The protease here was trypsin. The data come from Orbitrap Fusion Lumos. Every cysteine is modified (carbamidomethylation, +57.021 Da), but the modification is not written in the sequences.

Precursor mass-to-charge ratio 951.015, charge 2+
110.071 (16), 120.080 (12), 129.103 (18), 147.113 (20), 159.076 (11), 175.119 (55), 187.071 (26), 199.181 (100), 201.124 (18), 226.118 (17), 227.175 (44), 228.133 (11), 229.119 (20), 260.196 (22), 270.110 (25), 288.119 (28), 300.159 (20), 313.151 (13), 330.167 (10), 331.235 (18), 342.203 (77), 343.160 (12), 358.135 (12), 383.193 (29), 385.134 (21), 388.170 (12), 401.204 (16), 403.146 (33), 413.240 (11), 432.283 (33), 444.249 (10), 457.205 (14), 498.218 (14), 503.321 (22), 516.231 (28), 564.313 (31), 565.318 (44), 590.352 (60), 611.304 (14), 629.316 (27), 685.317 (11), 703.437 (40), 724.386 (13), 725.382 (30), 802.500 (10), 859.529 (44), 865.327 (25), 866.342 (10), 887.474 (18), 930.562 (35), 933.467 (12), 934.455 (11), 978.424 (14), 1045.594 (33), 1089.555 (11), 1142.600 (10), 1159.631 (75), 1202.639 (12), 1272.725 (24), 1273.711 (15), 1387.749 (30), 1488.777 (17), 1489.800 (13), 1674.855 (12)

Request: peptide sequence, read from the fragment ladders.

The precursor ion (m/z 951.015, charge 2+) has a neutral mass of 1900.015 Da.

y series, read from the C-terminus, starting from water plus a proton (19.018):
y1 147.113: +128.095 = K
y2 260.196: +113.083 = L/I
y3 331.235: +71.039 = A
y4 432.283: +101.048 = T
y5 503.321: +71.038 = A
y6 590.352: +87.031 = S
y7 703.437: +113.085 = L/I
y8 802.500: +99.063 = V
y9 859.529: +57.029 = G
y10 930.562: +71.033 = A
y11 1045.594: +115.032 = D
y12 1159.631: +114.037 = N
y13 1272.725: +113.094 = L/I
y14 1387.749: +115.024 = D
y15 1488.777: +101.028 = T
y? 1674.855: +186.078 = possibly W, or A + D, or E + G
What remains between the final y ion and the whole peptide (MH+)? 226.17 = a gap consistent with L/I + L/I

b ladder from the N-terminus, baseline proton = 1.007:
b2 227.175: +226.168 = a gap consistent with L/I + L/I
b3 342.203: +115.028 = D
b4 413.240: +71.037 = A
b6 629.316: +216.076 = possibly D + T, or E + S

Result: {226.168}DATDLNDAGVLSATALK, incomplete where a mass is shown. L stands for leucine or isoleucine, which have the same mass.

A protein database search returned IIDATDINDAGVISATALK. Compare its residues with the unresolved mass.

II weighs 226.168, for the gap of 226.168.
Total: 1900.015 Da calculated, 1900.015 Da from the precursor.

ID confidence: 0.99
Marked peaks:
147.11	y1
260.20	y2
331.24	y3
432.28	y4
503.32	y5
590.35	y6
703.44	y7
802.50	y8
859.53	y9
930.56	y10
1045.59	y11
1159.63	y12
1272.73	y13
1387.75	y14
1488.78	y15
1674.86	y17
227.18	b2
342.20	b3
413.24	b4
629.32	b6
129.10	y1-H2O
1142.60	y12-NH3
611.30	b6-H2O
724.39	b7-H2O
199.18	a2
159.08	internal SA
187.07	internal DA
201.12	internal IS
228.13	internal IN
229.12	internal ID
270.11	internal DAT-H2O
288.12	internal DAT
300.16	internal IDA
330.17	internal TDI
343.16	internal DIN
358.14	internal NDAG
401.20	internal IDAT
403.15	internal DATD